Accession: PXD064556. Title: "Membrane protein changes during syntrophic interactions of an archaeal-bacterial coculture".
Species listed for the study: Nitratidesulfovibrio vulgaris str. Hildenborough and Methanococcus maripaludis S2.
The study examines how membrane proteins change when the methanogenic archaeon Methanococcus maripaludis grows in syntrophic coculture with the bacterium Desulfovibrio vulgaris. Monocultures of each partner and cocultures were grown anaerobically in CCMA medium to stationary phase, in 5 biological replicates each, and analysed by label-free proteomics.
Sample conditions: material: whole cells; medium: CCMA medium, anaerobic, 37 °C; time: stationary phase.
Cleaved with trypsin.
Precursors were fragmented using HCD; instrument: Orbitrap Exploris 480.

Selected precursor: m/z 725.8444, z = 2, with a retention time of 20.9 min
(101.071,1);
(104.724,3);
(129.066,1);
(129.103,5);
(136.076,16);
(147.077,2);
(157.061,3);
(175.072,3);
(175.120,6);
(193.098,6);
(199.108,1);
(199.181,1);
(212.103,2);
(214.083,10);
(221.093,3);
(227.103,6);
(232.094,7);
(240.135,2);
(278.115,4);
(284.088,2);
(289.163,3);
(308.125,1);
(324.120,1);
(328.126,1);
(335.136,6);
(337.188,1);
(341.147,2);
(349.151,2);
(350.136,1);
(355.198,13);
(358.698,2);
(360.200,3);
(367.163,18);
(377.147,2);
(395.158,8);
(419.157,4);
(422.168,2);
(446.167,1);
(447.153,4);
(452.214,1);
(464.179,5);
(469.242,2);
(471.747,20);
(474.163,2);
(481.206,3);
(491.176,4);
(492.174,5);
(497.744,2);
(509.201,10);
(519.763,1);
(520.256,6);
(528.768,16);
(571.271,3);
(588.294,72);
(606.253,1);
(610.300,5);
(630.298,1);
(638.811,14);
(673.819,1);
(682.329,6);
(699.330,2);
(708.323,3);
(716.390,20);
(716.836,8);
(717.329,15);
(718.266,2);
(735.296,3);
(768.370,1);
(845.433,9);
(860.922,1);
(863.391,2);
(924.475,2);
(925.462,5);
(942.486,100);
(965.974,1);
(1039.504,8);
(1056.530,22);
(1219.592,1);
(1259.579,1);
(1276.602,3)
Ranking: {"SSGYNPEKPMANR": "99%"}
Calculated monoisotopic mass: 1449.6671 Da
Measured neutral mass: 1449.674 Da
Peptide ends: one end was not made by the enzyme
Assigned peaks:
136.08 immonium Y
147.08 a2
157.06 b2-H2O
175.07 b2
175.12 y1
193.10 internal GY-CO
199.11 internal PE-CO
212.10 internal NP
214.08 b3-H2O
221.09 internal GY
227.10 internal PE
232.09 b3
278.12 internal YN
289.16 y2
308.13 internal SGY
335.14 internal GYN
337.19 internal PEK-H2O
341.15 internal NPE
355.20 internal PEK
358.70 y6^2
360.20 y3
367.16 a4
377.15 b4-H2O
395.16 b4
422.17 internal SGYN
469.24 internal NPEK
471.75 y8^2
481.21 a5
492.17 b5-NH3
509.20 b5
519.76 y9-H2O^2
520.26 y9-NH3^2
528.77 y9^2
571.27 y5-NH3
588.29 y5
606.25 b6
610.30 y10^2
630.30 y11-NH3^2
638.81 y11^2
673.82 y12-NH3^2
682.33 y12^2
716.39 y6
716.84 parent-H2O^2
717.33 parent-NH3^2
718.27 b7-NH3
735.30 b7
845.43 y7
863.39 b8
924.48 y8-H2O
925.46 y8-NH3
942.49 y8
1039.50 y9-NH3
1056.53 y9
1219.59 y10
1259.58 y11-NH3